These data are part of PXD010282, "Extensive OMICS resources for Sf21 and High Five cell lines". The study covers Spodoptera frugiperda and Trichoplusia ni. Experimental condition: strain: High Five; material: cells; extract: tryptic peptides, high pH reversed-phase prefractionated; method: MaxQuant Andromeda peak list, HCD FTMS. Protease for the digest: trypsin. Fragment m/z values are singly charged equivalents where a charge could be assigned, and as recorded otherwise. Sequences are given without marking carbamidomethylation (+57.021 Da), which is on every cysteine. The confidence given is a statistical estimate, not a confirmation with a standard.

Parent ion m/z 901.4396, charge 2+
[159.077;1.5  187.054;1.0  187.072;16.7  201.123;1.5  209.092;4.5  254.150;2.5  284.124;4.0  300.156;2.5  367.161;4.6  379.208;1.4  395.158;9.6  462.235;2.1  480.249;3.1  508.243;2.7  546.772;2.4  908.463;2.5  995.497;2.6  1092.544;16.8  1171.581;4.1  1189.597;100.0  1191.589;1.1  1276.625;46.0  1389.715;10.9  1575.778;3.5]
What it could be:
#1 EPGEISPPSSNLNTGFR, 99%
Mods: none; Calculated mass: 1800.8642 Da; Precursor error: +0.2 ppm; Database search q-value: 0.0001; Residues whose order the peaks leave open: E1-P2, S10-N13, G15-R17
Ion assignments:
379.208: y3
480.249: y4
908.463: y8
995.497: y9
1092.544: y10
546.772: y10²⁺
1189.597: y11
1276.625: y12
1389.715: y13
1575.778: y15
284.124: b3
1171.581: y11-H2O
209.092: b2-H2O
395.158: b4-H2O
508.243: b5-H2O
159.077: internal-TG
187.072: internal-GE
201.123: internal-IS
300.156: internal-GEI